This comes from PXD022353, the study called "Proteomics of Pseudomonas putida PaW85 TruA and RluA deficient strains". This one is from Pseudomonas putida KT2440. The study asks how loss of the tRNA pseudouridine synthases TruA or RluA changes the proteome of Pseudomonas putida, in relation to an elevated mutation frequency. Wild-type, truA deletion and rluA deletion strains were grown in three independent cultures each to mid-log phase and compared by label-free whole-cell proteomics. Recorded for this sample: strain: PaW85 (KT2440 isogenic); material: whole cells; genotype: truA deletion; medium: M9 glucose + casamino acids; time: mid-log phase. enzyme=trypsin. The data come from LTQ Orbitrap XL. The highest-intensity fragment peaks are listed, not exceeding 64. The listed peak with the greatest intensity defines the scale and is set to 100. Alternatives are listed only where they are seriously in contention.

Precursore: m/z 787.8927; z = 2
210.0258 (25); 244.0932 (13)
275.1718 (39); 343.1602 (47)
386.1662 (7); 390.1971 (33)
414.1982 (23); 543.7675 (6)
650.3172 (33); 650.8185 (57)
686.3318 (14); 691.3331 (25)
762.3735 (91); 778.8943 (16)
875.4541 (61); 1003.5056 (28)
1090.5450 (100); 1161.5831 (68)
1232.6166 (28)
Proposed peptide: VDQAASQIANTTAER
Confidence: near certain, 99%
Modified residues: none
Formula: C63H107N21O26
Mass error: +0.8 ppm
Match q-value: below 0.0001
Protein: Pyrroloquinoline quinone biosynthesis protein PqqE (PP_0367, Q88QW7)
Protein positions: 36-50
Protein's organism: Pseudomonas putida
Precursor neutral mass: 1573.771 Da
Stretches of unproven order: V1-Q3, N10-R15
Peak annotations: y10 = 1090.5450 | y7 = 762.3735 | y11 = 1161.5831 | y8 = 875.4541 | b3 = 343.1602 | y12 = 1232.6166 | y9 = 1003.5056 | y6 = 691.3331 | b4 = 414.1982 | internal DQ = 244.0932 | internal DQAA = 386.1662